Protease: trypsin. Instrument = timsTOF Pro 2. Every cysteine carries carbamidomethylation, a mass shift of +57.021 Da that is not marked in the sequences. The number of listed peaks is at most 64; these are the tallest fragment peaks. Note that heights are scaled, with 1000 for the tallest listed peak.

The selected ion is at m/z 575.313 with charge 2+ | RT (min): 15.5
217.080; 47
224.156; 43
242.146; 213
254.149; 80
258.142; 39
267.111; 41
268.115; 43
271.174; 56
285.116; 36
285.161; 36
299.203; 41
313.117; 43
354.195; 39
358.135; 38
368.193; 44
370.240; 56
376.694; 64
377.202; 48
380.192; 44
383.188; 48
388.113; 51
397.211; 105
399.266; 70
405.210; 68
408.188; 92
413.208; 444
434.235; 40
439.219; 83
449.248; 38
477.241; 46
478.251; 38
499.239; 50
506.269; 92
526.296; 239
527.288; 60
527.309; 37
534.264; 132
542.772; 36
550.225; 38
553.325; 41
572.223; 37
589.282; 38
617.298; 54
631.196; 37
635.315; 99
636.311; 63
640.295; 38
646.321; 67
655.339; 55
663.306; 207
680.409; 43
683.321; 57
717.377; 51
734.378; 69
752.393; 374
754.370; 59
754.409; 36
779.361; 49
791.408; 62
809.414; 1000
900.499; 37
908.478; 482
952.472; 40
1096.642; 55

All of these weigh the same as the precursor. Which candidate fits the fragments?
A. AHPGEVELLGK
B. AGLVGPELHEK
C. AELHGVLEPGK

Option: B; peptide: AGLVGPELHEK. b and y ions matched: 0 for A, 9 for B and 0 for C.

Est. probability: 0.99
Annotated peaks:
y7: 809.414
y8: 908.478
y3: 413.208
y6: 752.393
y4: 526.296
b3: 242.146
int. VGP: 254.149
y6-H2O: 734.378
y7++: 405.210
y6++: 376.694
y7-H2O: 791.408
y5: 655.339
int. VGPE: 383.188
int. PELH: 477.241
int. ELH: 380.192
y6-NH3++: 368.193
y2-H2O: 258.142